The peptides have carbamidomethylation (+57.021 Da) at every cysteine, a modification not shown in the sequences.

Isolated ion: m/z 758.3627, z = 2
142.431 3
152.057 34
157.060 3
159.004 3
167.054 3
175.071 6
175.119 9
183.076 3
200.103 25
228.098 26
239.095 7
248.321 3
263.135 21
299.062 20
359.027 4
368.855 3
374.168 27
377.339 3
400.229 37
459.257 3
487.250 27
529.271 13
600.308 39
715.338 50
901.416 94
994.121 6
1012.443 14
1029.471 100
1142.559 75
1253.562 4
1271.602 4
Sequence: SSAQLQWDAEGPAR (99%)
Modified residues: none; Molecular formula: C64H98N20O23; Monoisotopic mass: 1514.7114 Da; Backbone bonds with an ion: 9 of 13; Protein's organism: Caenorhabditis elegans
Peak annotations: 157.06 [b2-18]; 175.07 [b2]; 175.12 [y1]; 200.10 [internal-AQ]; 228.10 [b3-18]; 374.17 [b4]; 400.23 [y4]; 459.26 [a5]; 487.25 [b5]; 529.27 [y5]; 600.31 [y6]; 715.34 [y7]; 901.42 [y8]; 1012.44 [y9-17]; 1029.47 [y9]; 1142.56 [y10]

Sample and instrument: Source species: Caenorhabditis elegans. Conditions of this sample: material: whole worm lysate, RNA bait pulldown; time: gravid adult; medium: NGM plates with E. coli HB101. Digestion of the proteins employed trypsin. The instrument in this experiment was Q Exactive. Fragments with a clear isotope pattern were recalculated as singly charged ions.